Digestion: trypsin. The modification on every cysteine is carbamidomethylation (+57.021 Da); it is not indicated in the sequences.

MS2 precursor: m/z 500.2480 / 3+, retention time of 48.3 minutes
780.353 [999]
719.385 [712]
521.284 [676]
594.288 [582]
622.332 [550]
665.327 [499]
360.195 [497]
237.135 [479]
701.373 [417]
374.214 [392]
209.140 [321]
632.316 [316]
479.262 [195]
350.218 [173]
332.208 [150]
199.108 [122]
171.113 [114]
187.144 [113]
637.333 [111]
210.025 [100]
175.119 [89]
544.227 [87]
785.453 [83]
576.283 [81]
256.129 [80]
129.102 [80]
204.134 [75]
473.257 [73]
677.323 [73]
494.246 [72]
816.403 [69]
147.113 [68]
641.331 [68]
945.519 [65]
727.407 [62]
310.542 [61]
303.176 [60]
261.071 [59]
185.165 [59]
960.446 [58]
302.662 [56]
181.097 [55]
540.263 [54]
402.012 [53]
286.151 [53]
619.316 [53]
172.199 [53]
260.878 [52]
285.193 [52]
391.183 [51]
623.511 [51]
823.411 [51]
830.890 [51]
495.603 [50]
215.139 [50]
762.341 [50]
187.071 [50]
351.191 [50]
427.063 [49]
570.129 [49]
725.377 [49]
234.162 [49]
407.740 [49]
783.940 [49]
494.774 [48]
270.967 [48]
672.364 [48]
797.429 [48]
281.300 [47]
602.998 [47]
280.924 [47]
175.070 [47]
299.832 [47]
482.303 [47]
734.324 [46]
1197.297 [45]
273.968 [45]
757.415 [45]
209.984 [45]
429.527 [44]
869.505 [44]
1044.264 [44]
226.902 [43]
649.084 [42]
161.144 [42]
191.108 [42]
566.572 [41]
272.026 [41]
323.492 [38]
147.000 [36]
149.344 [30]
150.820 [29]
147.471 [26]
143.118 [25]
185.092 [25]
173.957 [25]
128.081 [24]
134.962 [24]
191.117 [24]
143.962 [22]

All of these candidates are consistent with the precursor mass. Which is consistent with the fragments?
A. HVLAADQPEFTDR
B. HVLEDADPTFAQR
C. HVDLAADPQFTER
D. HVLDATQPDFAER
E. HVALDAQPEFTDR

Option B, HVLEDADPTFAQR. Tally of matched b and y ions: 3 for A, 13 for B, 2 for C, 4 for D and 2 for E.

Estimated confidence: secure, 99%
Ion assignments: {"175.119": "y1", "303.176": "y2", "374.214": "y3", "521.284": "y4", "622.332": "y5", "719.385": "y6", "360.195": "y6++", "237.135": "b2", "350.218": "b3", "479.262": "b4", "594.288": "b5", "665.327": "b6", "780.353": "b7", "286.151": "y2-NH3", "302.662": "y5-H2O++", "701.373": "y6-H2O", "351.191": "y6-H2O++", "816.403": "y7-H2O", "332.208": "b3-H2O", "576.283": "b5-H2O", "762.341": "b7-H2O", "960.446": "b9-H2O", "209.140": "a2", "637.333": "a6", "494.246": "prec-H2O+++", "171.113": "int. PT-CO", "181.097": "int. PT-H2O", "187.071": "int. DA", "199.108": "int. PT"}